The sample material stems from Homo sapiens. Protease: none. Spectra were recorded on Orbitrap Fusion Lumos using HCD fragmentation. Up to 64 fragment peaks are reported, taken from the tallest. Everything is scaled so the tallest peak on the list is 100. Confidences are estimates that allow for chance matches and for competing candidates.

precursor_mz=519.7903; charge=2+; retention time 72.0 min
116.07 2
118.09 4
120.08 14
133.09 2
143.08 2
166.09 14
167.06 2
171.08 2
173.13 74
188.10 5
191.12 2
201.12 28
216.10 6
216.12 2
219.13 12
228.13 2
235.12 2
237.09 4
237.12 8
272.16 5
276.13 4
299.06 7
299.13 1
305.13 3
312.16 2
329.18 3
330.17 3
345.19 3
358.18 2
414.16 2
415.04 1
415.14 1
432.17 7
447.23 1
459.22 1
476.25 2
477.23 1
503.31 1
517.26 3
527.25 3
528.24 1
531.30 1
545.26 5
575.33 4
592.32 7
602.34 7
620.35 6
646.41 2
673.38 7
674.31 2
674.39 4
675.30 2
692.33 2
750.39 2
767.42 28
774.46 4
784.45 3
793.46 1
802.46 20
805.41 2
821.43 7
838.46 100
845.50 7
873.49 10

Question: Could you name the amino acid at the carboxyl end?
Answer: F, phenylalanine.

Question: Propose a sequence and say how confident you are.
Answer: SLAFRVQAF (near certain, 99%)

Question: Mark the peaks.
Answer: {"y1": 166.09, "y2": 237.12, "y5": 620.35, "y6": 767.42, "y7": 838.46, "b2": 201.12, "b3": 272.16, "b5": 575.33, "b6": 674.39, "b7": 802.46, "b8": 873.49, "y4-NH3": 447.23, "y6-NH3": 750.39, "y7-NH3": 821.43, "b7-H2O": 784.45, "a2": 173.13, "a6": 646.41, "a7": 774.46, "a8": 845.50, "internal VQ": 228.13, "internal FRVQ": 531.30, "imm. F": 120.08}

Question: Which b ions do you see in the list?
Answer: b2, b3, b5, b6, b7 and b8.

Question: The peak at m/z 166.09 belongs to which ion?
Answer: m/z 166.09: y1, the last residue (F), charge 1+.

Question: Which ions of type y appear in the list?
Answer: y1, y2, y5, y6 and y7.